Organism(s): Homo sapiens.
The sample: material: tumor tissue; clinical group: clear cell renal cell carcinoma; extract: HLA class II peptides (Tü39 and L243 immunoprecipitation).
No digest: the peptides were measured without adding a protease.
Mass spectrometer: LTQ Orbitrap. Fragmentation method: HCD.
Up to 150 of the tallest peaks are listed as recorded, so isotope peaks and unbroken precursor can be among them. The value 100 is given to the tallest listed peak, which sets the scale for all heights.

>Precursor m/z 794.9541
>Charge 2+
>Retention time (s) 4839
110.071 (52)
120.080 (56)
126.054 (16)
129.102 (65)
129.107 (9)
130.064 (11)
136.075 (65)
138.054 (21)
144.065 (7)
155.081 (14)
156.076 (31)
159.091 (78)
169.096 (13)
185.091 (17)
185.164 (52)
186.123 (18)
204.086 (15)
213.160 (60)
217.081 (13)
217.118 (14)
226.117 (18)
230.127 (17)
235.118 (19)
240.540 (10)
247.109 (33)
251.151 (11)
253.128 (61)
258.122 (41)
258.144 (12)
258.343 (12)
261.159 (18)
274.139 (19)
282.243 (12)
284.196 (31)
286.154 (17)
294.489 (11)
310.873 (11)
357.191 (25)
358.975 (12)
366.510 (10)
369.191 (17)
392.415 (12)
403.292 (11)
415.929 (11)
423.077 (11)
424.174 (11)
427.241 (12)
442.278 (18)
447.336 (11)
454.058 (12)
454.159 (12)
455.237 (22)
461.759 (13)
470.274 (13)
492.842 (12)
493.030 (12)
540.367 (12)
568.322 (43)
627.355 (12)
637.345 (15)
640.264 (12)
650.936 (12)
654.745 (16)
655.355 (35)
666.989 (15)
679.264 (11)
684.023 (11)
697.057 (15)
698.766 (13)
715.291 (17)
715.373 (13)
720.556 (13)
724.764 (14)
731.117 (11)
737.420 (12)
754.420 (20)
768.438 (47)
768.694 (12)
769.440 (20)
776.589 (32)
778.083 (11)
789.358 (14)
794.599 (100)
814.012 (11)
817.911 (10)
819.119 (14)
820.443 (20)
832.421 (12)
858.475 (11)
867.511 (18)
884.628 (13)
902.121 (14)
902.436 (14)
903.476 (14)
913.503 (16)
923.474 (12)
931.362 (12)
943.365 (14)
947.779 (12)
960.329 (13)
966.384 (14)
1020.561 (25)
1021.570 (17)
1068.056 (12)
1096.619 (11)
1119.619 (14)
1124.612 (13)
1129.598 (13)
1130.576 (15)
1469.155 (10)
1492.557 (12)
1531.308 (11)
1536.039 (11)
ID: LVAWVTVGFLHIPH
Match confidence: almost certain
Formula: C79H117N19O16
Calculated monoisotopic mass: 1587.8926 Da
Precursor error: +0.7 ppm
Backbone bonds with an ion: 7 of 13
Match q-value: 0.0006
Protein match: Diamine oxidase [copper-containing] (AOC1, P19801)
Residues: 665-678
Order not fixed by the main ion series: L1-V2, T6-V7, G8-I12
Fragment matches: 159.091 is imm(W), 253.128 is y2, 213.160 is b2, 120.080 is imm(F), 185.164 is a2, 110.071 is imm(H), 284.196 is b3, 156.076 is y1, 1020.561 is y9, 357.191 is internal VAW, 455.237 is internal GFLH, 820.443 is y7, 235.118 is y2-H2O, 442.278 is a4, 1021.570 is y9 13C, 1119.619 is y10, 470.274 is b4, 258.144 is internal TVG